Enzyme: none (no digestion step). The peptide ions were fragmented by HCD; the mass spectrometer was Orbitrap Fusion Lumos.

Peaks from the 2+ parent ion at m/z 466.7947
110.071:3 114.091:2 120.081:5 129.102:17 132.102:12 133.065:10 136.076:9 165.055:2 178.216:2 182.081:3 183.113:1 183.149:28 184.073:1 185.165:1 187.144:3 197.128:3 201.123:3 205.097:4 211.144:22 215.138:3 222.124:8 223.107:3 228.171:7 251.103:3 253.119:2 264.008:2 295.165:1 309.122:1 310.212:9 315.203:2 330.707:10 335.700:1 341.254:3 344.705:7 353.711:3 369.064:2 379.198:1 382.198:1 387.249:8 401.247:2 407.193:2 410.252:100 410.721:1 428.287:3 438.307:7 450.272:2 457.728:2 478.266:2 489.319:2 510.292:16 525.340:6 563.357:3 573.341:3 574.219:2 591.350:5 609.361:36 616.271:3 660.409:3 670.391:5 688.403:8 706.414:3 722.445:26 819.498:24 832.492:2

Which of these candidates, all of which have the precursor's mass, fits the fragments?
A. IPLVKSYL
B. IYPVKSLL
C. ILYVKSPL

A

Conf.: firm
Fragment matches:
132.10: y1
295.17: y2
382.20: y3
510.29: y4
609.36: y5
722.45: y6
819.50: y7
410.25: y7(2+)
211.14: b2
401.25: b7(2+)
114.09: y1-H2O
591.35: y5-H2O
183.15: a2
223.11: SY-CO internal
228.17: VK internal
251.10: SY internal
310.21: PLV internal
315.20: VKS internal
341.25: LVK internal
379.20: KSY internal
428.29: LVKS internal
438.31: PLVK internal
478.27: VKSY internal
525.34: PLVKS internal
688.40: PLVKSY internal
136.08: imm(Y)